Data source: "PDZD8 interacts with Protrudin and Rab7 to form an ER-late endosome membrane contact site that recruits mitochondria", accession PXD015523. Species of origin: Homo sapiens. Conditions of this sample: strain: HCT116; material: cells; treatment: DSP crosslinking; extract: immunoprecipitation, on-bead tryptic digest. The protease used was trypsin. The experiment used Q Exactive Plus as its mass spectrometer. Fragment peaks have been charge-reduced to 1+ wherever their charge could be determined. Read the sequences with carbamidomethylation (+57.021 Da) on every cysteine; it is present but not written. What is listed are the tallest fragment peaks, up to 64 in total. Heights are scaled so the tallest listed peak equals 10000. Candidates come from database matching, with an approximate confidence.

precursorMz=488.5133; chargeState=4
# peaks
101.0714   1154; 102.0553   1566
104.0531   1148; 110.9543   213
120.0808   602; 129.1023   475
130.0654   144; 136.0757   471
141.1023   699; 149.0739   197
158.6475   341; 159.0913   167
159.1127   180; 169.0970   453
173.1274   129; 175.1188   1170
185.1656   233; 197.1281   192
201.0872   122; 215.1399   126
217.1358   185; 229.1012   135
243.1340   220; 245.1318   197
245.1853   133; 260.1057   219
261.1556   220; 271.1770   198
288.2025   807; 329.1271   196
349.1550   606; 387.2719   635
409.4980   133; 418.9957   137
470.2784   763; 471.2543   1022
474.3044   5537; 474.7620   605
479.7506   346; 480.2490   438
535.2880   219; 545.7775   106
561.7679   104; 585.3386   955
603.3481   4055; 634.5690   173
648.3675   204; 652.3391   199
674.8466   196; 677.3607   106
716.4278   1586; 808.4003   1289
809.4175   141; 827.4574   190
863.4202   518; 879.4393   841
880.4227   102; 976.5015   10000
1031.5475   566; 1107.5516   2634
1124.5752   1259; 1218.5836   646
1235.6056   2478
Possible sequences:
1. KKQYEDALMQLESVLR: confident, 99%
Precursor error: -0.2 ppm
Share of listed intensity explained: 75%
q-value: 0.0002
Source protein: Cytochrome P450 20A1 (CYP20A1, Q6UW02)
Taxon: Homo sapiens
Precursor neutral mass: 1950.024 Da
Order not fixed by the main ion series: Q3-E5, D6-A7
Peak identities: immonium Q at 101.07, immonium E at 102.06, immonium M at 104.05, b2^2 at 129.10, immonium Y at 136.08, y1 at 175.12, internal LE-CO at 215.14, internal LM-CO at 217.14, internal LE at 243.13, internal LM at 245.13, internal MQ at 260.11, y2-NH3 at 271.18, y2 at 288.20, y3 at 387.27, y4 at 474.30, b8-H2O^2 at 479.75, b8-NH3^2 at 480.25, y5-H2O at 585.34, y5 at 603.35, b11^2 at 674.85, b5 at 677.36, y6 at 716.43, y7-NH3 at 827.46, b7 at 863.42, b8 at 976.50, b9 at 1107.55, b10-NH3 at 1218.58, b10 at 1235.61